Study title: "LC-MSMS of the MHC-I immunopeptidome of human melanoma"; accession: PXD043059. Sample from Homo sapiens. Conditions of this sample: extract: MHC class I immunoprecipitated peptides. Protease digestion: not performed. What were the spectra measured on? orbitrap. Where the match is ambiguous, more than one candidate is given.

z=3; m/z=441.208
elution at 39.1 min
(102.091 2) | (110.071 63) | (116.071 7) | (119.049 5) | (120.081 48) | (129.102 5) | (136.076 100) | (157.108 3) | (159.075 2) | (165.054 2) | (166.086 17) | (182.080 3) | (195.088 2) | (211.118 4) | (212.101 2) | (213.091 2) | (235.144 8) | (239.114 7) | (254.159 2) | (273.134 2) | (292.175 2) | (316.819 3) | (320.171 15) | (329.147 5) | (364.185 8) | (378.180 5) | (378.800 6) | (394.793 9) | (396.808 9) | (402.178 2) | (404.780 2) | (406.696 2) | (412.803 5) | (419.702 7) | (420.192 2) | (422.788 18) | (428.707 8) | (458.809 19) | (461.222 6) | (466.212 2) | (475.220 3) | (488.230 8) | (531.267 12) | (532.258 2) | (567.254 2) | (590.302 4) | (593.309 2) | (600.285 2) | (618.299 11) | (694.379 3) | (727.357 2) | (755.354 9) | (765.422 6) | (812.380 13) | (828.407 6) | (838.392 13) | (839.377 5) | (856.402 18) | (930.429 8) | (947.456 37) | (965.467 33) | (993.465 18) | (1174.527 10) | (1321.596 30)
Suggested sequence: RYPNSHTHYF (0.99)
Chemical formula: C61H80N18O16; Calculated mass: 1320.6000 Da; Matched intensity: 64%; Cleavages seen: 7 of 9; Protein: CCR4-NOT transcription complex subunit 1 (CNOT1, A5YKK6); Observed mass: 1320.602 Da
Fragment ions: Imm-H (110.071); Imm-F (120.081); Imm-Y (136.076); y1 (166.086); internal-HT-CO (211.118); internal-PN (212.101); internal-HT (239.114); a2 (292.175); b2 (320.171); y2 (329.147); b6 2+ (378.180); internal-THY (402.178); b7-H2O 2+ (419.702); b7-NH3 2+ (420.192); b7 2+ (428.707); y3 (466.212); b8-H2O 2+ (488.230); b4 (531.267); y4 (567.254); a5 (590.302); b5-H2O (600.285); b5 (618.299); a6 (727.357); b6 (755.354); a7 (828.407); b7-H2O (838.392); b7-NH3 (839.377); b7 (856.402); a8 (965.467); b8 (993.465)